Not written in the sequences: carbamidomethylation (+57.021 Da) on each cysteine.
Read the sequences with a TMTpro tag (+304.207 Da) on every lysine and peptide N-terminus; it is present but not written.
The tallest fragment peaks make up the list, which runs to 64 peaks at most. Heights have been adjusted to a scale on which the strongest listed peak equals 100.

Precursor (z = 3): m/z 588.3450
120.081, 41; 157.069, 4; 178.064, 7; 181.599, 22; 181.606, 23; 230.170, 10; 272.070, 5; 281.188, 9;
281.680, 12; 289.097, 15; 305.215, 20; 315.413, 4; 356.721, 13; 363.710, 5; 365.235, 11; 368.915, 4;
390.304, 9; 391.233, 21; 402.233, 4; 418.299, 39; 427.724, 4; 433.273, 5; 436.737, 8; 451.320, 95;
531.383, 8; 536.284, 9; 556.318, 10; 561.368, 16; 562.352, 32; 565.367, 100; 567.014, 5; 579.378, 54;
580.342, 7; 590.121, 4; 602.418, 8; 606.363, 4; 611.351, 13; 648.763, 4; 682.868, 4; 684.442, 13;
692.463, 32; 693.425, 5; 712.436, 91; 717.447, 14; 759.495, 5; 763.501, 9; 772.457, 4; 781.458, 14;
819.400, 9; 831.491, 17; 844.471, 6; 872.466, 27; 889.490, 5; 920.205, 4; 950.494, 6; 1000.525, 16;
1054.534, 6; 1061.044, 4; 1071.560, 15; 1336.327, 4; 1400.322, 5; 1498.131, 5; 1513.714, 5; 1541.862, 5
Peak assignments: 451.320 is y1 | 579.378 is y2 | 692.463 is y3 | 763.501 is y4 | 418.299 is b1 | 565.367 is b2 | 712.436 is b3 | 872.466 is b4 | 1000.525 is b5 | 1071.560 is b6 | 561.368 is y2-H2O | 562.352 is y2-NH3 | 281.680 is y2-NH3(2+) | 1054.534 is b6-NH3 | 390.304 is a1 | 684.442 is a3 | 844.471 is a4 | 289.097 is int(CQ) | 120.081 is immonium F | 305.215 is cleaved tag
Putative peptide: LFFCQALQK
P(correct): 0.99
Other contenders: none found
Formula: C70[13C]14H133N15[15N]4O19S | Precursor error: +2.0 ppm | Backbone bonds with an ion: 8 of 8 | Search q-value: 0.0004 | Peptide ends: one end was not made by the enzyme | Order not fixed by the main ion series: none

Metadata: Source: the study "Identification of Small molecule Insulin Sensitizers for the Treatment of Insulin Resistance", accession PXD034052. Sample: Mus musculus. Conditions of this sample: multiplex: pooled TMTpro-16plex channels of mixed experimental conditions. The proteins underwent trypsin digestion. Fragmentation was carried out by HCD, with Orbitrap Eclipse as the instrument.